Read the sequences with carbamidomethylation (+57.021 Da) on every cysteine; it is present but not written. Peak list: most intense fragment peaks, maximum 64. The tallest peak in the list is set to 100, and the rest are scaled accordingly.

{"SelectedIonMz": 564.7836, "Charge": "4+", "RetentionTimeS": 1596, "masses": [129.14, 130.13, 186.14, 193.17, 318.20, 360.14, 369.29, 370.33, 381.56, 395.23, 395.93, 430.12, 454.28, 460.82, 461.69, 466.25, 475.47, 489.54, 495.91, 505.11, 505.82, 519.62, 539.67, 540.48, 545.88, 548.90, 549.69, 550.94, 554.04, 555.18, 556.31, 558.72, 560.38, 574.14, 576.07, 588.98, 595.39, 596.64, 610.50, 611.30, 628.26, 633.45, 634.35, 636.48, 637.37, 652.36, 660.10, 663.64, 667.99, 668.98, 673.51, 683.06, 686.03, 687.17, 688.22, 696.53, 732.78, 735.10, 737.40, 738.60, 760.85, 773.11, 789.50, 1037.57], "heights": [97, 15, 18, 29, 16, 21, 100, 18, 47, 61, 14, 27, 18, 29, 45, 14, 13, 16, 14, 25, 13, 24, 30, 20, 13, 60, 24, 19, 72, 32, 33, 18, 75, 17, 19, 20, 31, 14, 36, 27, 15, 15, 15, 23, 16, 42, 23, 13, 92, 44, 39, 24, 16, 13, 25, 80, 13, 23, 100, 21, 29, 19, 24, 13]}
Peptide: RPVIEGHMGELN[Deamidated]GKPSTM[Oxidation]TGK [confident, 98%]
Modified residues: deamidation on N12 and oxidation on M18 | Calculated mass: 2255.1038 Da | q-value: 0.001 | Residues the ladder does not order: R1-I4, P15-K21
Ions assigned:
369.29 → y7²⁺
737.40 → y7
129.14 → a1 or y1-H2O
667.99 → b12²⁺
696.53 → b13²⁺
560.38 → p-H2O⁴⁺
554.04 → b10²⁺
395.23 → b7²⁺
461.69 → y9²⁺
652.36 → b6
610.50 → b11²⁺
595.39 → b5
460.82 → b8²⁺
760.85 → b14²⁺
789.50 → b7
519.62 → y10²⁺
576.07 → y11²⁺
186.14 → y2-H2O
489.54 → b9²⁺
466.25 → b4
1037.57 → y10

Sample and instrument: Origin (species): Methylorubrum extorquens PA1. Recorded for this sample: strain: PA1; material: bacterial cells; setting: in planta (Arabidopsis thaliana phyllosphere). Proteins were proteolysed with trypsin. Instrument: Orbitrap Fusion; fragmentation: HCD. Expect fragment mass errors of up to 0.5 m/z.